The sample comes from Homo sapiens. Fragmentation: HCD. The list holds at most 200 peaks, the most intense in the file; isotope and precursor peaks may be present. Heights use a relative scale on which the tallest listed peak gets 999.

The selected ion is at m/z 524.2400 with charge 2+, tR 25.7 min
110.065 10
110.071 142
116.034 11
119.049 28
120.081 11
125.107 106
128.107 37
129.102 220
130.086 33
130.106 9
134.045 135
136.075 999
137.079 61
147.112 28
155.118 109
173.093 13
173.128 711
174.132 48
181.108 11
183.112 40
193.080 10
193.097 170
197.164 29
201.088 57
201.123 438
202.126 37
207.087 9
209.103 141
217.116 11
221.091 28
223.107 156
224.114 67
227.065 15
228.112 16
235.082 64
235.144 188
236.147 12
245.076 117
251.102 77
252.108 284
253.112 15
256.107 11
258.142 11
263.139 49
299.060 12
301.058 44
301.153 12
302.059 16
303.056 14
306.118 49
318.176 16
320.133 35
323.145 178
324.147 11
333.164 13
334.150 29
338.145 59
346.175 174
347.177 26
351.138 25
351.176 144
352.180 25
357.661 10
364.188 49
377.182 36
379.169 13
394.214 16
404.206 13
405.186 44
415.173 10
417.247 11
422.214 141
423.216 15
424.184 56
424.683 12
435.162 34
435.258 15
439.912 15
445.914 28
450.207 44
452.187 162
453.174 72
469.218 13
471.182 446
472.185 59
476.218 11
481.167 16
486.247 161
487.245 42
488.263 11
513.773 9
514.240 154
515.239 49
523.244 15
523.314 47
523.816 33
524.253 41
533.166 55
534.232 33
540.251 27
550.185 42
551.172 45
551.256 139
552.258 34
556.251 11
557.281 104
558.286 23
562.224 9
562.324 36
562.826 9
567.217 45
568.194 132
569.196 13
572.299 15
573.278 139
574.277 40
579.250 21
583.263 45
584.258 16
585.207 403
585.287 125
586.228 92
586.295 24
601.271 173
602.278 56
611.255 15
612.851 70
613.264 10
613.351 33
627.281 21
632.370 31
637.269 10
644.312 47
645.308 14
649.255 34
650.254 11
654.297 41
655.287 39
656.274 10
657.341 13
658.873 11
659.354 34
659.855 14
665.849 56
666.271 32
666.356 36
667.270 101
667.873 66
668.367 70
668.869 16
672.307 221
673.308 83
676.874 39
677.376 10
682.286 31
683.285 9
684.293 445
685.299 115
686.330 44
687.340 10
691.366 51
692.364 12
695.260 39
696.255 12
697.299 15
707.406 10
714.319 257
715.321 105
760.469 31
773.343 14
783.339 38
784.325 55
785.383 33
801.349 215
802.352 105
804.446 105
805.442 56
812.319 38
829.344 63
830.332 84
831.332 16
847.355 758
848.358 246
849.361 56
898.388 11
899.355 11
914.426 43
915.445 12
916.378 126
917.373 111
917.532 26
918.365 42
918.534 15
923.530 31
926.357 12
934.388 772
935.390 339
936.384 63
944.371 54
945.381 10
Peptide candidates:
1) LSYVNHAED (confidence 0.99)
Formula: C45H66N12O17
Theoretical neutral mass: 1046.4669 Da
Error: -1.4 ppm
Species: Homo sapiens
Neutral mass: 1046.465 Da
Order not shown by the fragments: V4-N5, H6-E8
Ions assigned: imm. H = 110.071 | y1-H2O = 116.034 | y1 = 134.045 | imm. Y = 136.075 | imm. Y isotope = 137.079 | int(AE-CO) = 173.093 | a2 = 173.128 | a2 isotope = 174.132 | int(HA-CO) = 181.108 | b2-H2O = 183.112 | int(AE) = 201.088 | b2 = 201.123 | b2 isotope = 202.126 | int(HA) = 209.103 | int(SY-CO) = 223.107 | int(NH-CO) = 224.114 | int(YV-CO) = 235.144 | int(YV-CO) isotope = 236.147 | y2-H2O = 245.076 | int(SY) = 251.102 | int(NH) = 252.108 | int(NH) isotope = 253.112 | int(YV) = 263.139 | int(HAE-H2O) = 320.133 | int(NHA) = 323.145 | int(NHA) isotope = 324.147 | int(HAE) = 338.145 | b3-H2O = 346.175 | b3-H2O isotope = 347.177 | int(VNH) = 351.176 | int(VNH) isotope = 352.180 | b3 = 364.188 | int(YVN) = 377.182 | y7-H2O++ = 415.173 | int(VNHA) = 422.214 | int(VNHA) isotope = 423.216 | y7++ = 424.184 | y7++ isotope = 424.683 | int(NHAE) = 452.187 | y4-H2O = 453.174 | y4 = 471.182 | y4 isotope = 472.185 | int(YVNH) = 514.240 | y5-H2O = 567.217 | y5-NH3 = 568.194 | y5-NH3 isotope = 569.196 | y6-NH3 = 667.270 | y6 = 684.293 | y6 isotope = 685.299 | y7-H2O = 829.344 | y7-NH3 = 830.332 | y7-NH3 isotope = 831.332 | y7 = 847.355 | y7 isotope = 848.358 | y7 2nd isotope = 849.361 | y8-H2O = 916.378 | y8-H2O isotope = 917.373 | y8 = 934.388 | y8 isotope = 935.390